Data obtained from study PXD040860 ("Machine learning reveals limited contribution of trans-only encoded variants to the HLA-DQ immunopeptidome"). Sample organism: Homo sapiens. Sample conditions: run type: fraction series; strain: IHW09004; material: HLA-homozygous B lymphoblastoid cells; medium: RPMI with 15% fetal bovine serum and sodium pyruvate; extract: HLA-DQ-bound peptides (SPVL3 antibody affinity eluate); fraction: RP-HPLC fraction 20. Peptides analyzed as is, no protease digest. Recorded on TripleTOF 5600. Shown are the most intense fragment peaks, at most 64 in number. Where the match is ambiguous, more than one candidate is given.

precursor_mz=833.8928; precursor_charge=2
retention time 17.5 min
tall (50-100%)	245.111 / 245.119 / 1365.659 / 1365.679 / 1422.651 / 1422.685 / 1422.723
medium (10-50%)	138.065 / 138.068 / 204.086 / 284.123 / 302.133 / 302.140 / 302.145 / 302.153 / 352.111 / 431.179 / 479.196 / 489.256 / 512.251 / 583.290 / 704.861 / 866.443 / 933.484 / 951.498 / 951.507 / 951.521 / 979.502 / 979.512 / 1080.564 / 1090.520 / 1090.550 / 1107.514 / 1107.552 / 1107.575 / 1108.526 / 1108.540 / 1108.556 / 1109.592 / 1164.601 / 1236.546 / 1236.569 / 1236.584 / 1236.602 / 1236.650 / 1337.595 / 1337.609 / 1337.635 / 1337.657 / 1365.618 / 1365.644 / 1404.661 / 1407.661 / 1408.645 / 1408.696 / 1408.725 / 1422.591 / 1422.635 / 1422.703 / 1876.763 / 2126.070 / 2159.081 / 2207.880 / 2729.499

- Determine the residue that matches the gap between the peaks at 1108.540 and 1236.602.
  A difference of 128.062 is observed; it matches glutamine (Q), residue mass 128.059.

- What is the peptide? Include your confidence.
  EEPRAPWIEQEGPE (confidence 0.99)

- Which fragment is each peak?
  y2 245.111 | b12 1422.651 | y3 302.133 | b9 1108.540 | b10 1236.602 | b8 979.502 | a8 951.507 | b9-H2O 1090.520 | y3-H2O 284.123 | y12 1408.696 | b4 512.251 | b11 1365.644 | a11 1337.657 | y4 431.179 | b12-H2O 1404.661 | b5 583.290

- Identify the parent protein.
  HLA class I histocompatibility antigen, B alpha chain (HLA-B, P01889), residues 69 to 82.

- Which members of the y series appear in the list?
  y2, y3, y4 and y12.

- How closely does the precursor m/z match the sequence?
  The m/z should be 833.8890 in theory, so the error is +4.5 ppm.

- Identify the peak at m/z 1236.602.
  Ion b10 is the peak at m/z 1236.602: the first 10 residues (EEPRAPWIEQ), charge 1+.